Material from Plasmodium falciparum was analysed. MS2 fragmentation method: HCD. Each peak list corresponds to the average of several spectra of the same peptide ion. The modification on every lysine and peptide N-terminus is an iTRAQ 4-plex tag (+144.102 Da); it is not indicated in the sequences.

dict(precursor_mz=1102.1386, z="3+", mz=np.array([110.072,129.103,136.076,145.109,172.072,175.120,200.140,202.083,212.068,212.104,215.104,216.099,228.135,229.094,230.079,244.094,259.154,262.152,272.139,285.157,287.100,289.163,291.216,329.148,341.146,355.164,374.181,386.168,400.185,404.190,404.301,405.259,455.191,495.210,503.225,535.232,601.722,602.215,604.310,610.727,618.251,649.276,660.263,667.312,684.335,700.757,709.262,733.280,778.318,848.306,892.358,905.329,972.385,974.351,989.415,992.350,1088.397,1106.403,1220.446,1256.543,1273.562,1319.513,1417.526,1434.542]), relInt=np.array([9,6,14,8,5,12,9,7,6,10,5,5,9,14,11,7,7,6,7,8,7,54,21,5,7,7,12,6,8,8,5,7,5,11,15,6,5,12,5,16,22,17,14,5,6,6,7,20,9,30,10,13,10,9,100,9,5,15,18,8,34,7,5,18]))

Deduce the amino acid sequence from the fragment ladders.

Converting the precursor at m/z 1102.1386 (3+) to neutral mass gives 3303.394 Da.

Stepping through the y ions from the C-terminus, beginning from water plus a proton (19.018):
y1 175.120: +156.102 = R
y2 289.163: +114.043 = N
y3 404.190: +115.027 = D
y4 535.232: +131.042 = M
y5 649.276: +114.044 = N
y6 778.318: +129.042 = E
y7 892.358: +114.040 = N
y8 989.415: +97.057 = P
y ion 1273.562: +284.147 = possibly F + H, or Q + R (order not shown)
Between the last y ion and the whole peptide (MH+): 2030.84 = a gap (residues unknown)

The b series goes from the N-terminus, and its starting value is a proton (1.007):
b1 259.154: +258.147 = N with the terminal +144.10
b2 374.181: +115.027 = D
b3 503.225: +129.044 = E
b4 618.251: +115.026 = D
b5 733.280: +115.029 = D
b6 848.306: +115.026 = D
b7 905.329: +57.023 = G
b9 1106.403: +201.074 = possibly N + S (order not shown)
b10 1220.446: +114.043 = N
b11 1319.513: +99.067 = V
b12 1434.542: +115.029 = D

Joining the ladders at b 1434.542 and y 1273.562: 597.30 = a gap (residues unknown)

From these steps alone: NDEDDDG(201.074 Da)NVD(597.30 Da)(284.147 Da)PNENMDNR.

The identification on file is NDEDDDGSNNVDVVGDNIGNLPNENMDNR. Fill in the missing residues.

201.074: SN, 201.075 by calculation
597.30: VVGDNI, 597.312 by calculation
284.147: GNL, 284.148 by calculation
Its calculated mass is 3303.394 Da, and the precursor gives 3303.394.

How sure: very high
Fragment assignments: y1 (175.12); y2 (289.16); y3 (404.19); y4 (535.23); y5 (649.28); y6 (778.32); y7 (892.36); y8 (989.42); y8^2 (495.21); y11 (1273.56); b1 (259.15); b2 (374.18); b3 (503.23); b4 (618.25); b5 (733.28); b6 (848.31); b7 (905.33); b9 (1106.40); b10 (1220.45); b11 (1319.51); b12 (1434.54); y2-NH3 (272.14); y8-NH3 (972.39); y11-NH3 (1256.54); b8-H2O (974.35); b9-H2O (1088.40); b12-NH3 (1417.53); internal-GN (172.07); internal-NI-CO (200.14); internal-SN (202.08); internal-PN (212.10); internal-VD (215.10); internal-NE-CO (216.10); internal-NI (228.14); internal-NN (229.09); internal-DN (230.08); internal-NE (244.09); internal-NIG (285.16); internal-GDN (287.10); internal-NVD (329.15); internal-PNE (341.15); internal-VGDN (386.17); internal-GDNI (400.19); internal-PNEN (455.19); tag ion (145.11)